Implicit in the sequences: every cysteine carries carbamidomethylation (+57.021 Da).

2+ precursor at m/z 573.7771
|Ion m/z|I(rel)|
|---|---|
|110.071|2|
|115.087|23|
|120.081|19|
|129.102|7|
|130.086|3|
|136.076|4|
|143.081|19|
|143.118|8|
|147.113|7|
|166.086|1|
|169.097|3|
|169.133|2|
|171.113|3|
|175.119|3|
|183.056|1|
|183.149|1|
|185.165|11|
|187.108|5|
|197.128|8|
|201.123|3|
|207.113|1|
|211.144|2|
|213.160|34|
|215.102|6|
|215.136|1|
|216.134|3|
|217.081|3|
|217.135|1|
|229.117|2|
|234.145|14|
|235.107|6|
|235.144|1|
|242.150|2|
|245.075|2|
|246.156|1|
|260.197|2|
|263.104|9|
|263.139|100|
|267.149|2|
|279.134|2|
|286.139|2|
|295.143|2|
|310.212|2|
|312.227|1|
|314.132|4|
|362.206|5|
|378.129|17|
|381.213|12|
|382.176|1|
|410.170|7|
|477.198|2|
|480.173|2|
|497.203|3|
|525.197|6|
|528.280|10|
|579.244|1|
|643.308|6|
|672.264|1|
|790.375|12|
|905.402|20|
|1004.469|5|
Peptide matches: {"AAVDFDFFSK": 0.99}
Molecular formula: C55H75N11O16 | Calculated monoisotopic mass: 1145.5393 Da | Precursor neutral mass: 1145.540 Da | Residues whose order the peaks leave open: none
Fragment assignments: y1 (147.113); y2 (234.145); y3 (381.213); y4 (528.280); y5 (643.308); y6 (790.375); y7 (905.402); y8 (1004.469); b2 (143.081); b3 (242.150); y1-H2O (129.102); y1-NH3 (130.086); y2-H2O (216.134); a2 (115.087); int AVD (286.139); int DFD (378.129); int FFS (382.176); int FDF (410.170); int VDFD (477.198); int DFFS (497.203); int DFDF (525.197); imm. F (120.081)

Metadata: Species listed for the study: Spodoptera frugiperda and Trichoplusia ni. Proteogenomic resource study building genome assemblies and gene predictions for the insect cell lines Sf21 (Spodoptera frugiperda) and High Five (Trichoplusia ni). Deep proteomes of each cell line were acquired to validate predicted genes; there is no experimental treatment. Sample conditions: strain: Sf21; material: cells; extract: tryptic peptides, high pH reversed-phase prefractionated; method: MaxQuant Andromeda peak list, HCD FTMS. Digestion: trypsin. Charge deconvolution was applied to those fragments whose charge was readable.